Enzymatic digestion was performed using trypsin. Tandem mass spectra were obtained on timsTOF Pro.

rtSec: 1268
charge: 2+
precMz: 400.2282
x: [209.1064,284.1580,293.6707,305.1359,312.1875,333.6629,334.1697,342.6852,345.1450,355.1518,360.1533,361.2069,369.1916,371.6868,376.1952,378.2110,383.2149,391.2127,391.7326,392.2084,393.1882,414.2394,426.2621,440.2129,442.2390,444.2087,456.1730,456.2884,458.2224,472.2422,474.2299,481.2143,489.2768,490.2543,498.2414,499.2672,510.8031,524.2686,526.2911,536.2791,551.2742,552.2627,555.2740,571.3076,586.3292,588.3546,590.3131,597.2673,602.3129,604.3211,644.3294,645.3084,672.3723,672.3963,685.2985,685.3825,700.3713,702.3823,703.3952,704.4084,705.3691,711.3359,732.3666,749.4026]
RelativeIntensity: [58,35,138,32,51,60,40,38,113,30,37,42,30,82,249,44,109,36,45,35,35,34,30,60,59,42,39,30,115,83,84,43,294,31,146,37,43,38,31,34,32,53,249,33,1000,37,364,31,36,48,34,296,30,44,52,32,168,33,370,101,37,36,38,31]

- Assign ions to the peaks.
  293.6707: y5²⁺; 376.1952: y3; 489.2768: y4; 586.3292: y5; 700.3713: y6

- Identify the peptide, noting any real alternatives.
  VNPISNR [95%]

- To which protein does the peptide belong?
  Small ribosomal subunit protein uS3 (rpsC, A0A076J1X4), residues 5 to 11.

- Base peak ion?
  m/z 586.3292 corresponds to y5, i.e. the last 5 residues (PISNR), charge 1+.